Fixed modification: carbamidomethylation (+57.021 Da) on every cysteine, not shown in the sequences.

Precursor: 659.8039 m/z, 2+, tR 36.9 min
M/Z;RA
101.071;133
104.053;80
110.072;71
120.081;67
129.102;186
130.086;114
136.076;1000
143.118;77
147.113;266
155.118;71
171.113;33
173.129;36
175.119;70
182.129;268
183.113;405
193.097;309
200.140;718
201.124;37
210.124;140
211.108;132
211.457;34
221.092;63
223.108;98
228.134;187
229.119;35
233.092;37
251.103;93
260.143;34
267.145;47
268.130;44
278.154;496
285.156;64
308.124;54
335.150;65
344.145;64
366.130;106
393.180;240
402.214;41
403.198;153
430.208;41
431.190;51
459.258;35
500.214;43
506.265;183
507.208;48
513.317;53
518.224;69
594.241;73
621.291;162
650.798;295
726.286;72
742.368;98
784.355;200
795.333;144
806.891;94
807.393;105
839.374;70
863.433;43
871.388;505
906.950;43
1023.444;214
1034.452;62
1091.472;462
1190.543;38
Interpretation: QVGYSYDIN[+0.9840]MK
Probability: 99%
Lower-ranked matches: none
Modified residues: deamidation on N9
Formula: C58H87N13O20S
Calculated monoisotopic mass: 1317.5911 Da
Precursor mass error: +1.6 ppm
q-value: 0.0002
Protein: ABC-type transporter, periplasmic component: PAAT family (H16_A0472, Q0KEE9)
Location: 59-69
Protein's organism: Cupriavidus necator
Order not fixed by the main ion series: none
Identified fragments:
m/z 101.071: a1
m/z 104.053: imm(M)
m/z 129.102: y1-H2O
m/z 130.086: y1-NH3
m/z 136.076: imm(Y)
m/z 147.113: y1
m/z 193.097: internal GY-CO
m/z 200.140: a2
m/z 201.124: internal DI-CO
m/z 210.124: b2-H2O
m/z 211.108: b2-NH3
m/z 221.092: internal GY
m/z 223.108: internal YS-CO
m/z 228.134: b2
m/z 229.119: internal DI
m/z 233.092: internal YS-H2O
m/z 251.103: internal YS
m/z 260.143: y2-H2O
m/z 267.145: b3-H2O
m/z 268.130: b3-NH3
m/z 278.154: y2
m/z 285.156: b3
m/z 308.124: internal GYS
m/z 344.145: internal DIN[+0.9840]
m/z 366.130: internal SYD
m/z 393.180: y3
m/z 430.208: b4-H2O
m/z 431.190: b4-NH3
m/z 506.265: y4
m/z 507.208: internal YDIN[+0.9840]
m/z 518.224: b5-NH3
m/z 621.291: y5
m/z 650.798: precursor-H2O^2
m/z 784.355: y6
m/z 795.333: b7-H2O
m/z 871.388: y7
m/z 1023.444: b9-H2O
m/z 1034.452: y8
m/z 1091.472: y9
m/z 1190.543: y10

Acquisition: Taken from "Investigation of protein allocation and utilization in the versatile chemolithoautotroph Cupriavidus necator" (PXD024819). Taxonomy: Cupriavidus necator H16. The sample: strain: H16 (DSM 428); genome: GCA_000009285.2; material: whole cells; setting: chemostat steady state; medium: minimal medium, ammonium limitation (fructose carbon source); dilution rate: 0.25 per hour. Digest: trypsin. Peptides were fragmented with HCD and the spectra were recorded on Q Exactive HF.